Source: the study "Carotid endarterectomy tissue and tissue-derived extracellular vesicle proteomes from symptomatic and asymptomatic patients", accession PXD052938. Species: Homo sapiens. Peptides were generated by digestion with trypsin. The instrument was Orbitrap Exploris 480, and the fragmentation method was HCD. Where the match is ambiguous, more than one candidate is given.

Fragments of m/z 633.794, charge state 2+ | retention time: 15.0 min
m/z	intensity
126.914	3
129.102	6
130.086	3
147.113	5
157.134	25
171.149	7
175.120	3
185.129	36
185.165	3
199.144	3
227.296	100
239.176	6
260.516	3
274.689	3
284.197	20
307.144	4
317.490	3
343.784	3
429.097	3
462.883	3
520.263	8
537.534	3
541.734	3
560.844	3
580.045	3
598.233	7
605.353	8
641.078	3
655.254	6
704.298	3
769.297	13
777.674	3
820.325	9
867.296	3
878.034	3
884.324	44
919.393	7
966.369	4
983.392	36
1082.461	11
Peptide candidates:
* ALVVDNGSGM(+15.99)C(+57.02)K (0.99)
Modified residues: oxidation on M10 and carbamidomethylation on C11
Chemical formula: C50H87N15O19S2
Monoisotopic mass: 1265.5744 Da
Intensity explained: 60%
Bond coverage: 8 of 11
Stretches of unproven order: A1-L2, S8-M10
Labelled peaks:
884.324 → y8
983.392 → y9
185.129 → b2
157.134 → a2
284.197 → b3
769.297 → y7
1082.461 → y10
820.325 → y8-CH4SO
919.393 → y9-CH4SO
171.149 → int. VV-CO
598.233 → y5
129.102 → y1-H2O
655.254 → y6
147.113 → y1
966.369 → y9-NH3
307.144 → y2
199.144 → int. VV
541.734 → y10++
867.296 → y8-NH3
130.086 → y1-NH3